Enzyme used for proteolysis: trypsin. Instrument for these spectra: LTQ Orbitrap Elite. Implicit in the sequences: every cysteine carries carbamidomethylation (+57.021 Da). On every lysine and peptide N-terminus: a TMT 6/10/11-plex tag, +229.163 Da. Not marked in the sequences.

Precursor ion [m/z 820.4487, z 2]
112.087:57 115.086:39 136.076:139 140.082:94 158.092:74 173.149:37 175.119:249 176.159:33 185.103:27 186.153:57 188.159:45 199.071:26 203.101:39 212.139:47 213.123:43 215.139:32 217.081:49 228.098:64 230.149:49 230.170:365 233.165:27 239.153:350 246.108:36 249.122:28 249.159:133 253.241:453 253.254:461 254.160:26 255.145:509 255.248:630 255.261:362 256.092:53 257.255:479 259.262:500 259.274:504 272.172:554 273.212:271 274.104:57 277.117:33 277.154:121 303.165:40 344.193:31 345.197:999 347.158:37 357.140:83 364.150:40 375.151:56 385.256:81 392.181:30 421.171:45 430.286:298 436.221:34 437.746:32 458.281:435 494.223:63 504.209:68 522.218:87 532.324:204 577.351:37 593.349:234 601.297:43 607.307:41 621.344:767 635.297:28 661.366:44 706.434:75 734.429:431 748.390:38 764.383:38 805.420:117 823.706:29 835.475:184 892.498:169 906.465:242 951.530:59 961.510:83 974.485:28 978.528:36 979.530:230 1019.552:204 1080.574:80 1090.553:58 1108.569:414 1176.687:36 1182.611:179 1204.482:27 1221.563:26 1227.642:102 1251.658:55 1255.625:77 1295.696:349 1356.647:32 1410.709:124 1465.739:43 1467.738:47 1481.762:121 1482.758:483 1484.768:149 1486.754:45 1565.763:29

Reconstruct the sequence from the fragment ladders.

A neutral mass of 1638.883 Da follows from the precursor at m/z 820.4487 with charge 2+.

From the C-terminus, the y series, with water plus one proton (19.018) as its origin:
y1 175.119: +156.101 = R
y2 272.172: +97.053 = P
y3 385.256: +113.084 = L/I
y4 532.324: +147.068 = F
y5 661.366: +129.042 = E
y7 805.420: +144.054 = tentatively G + S, order unknown
y8 906.465: +101.045 = T
y9 1019.552: +113.087 = L/I
y10 1182.611: +163.059 = Y
y11 1295.696: +113.085 = L/I
Step from the final y ion to the whole peptide (MH+): 344.19 = D with the terminal +229.16

Beginning at a proton (1.007), read the b ions from the N-terminus:
b1 345.197: +344.190 = D with the terminal +229.16
b2 458.281: +113.084 = L/I
b3 621.344: +163.063 = Y
b4 734.429: +113.085 = L/I
b5 835.475: +101.046 = T
b6 892.498: +57.023 = G
b7 979.530: +87.032 = S
b8 1108.569: +129.039 = E

The peptide assignment is DLYITGSEFIPR, for which the calculated mass is 1638.882 Da. The mass differences alone cannot distinguish L from I.

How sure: 0.99
Interpreted peaks:
345.20,b1
621.34,b3
272.17,y2
255.15,y2-NH3
458.28,b2
734.43,b4
1108.57,b8
230.17,whole tag
1295.70,y11
430.29,a2
175.12,y1
906.47,y8
593.35,a3
979.53,b7
532.32,y4
1019.55,y9
835.48,b5
1182.61,y10
892.50,b6
136.08,immonium Y
249.16,LY-CO internal
277.15,LY internal
805.42,y7
961.51,b7-H2O
385.26,y3
1080.57,a8
706.43,a4
158.09,y1-NH3
228.10,TGS-H2O internal
951.53,a7
1090.55,b8-H2O
274.10,GSE internal
112.09,immonium R-NH3
375.15,TGSE internal
256.09,GSE-H2O internal
217.08,SE internal
421.17,GSEF internal
661.37,y5
364.15,SEF internal
246.11,TGS internal
277.12,EF internal
215.14,IT internal
249.12,EF-CO internal
199.07,SE-H2O internal
254.16,y2-H2O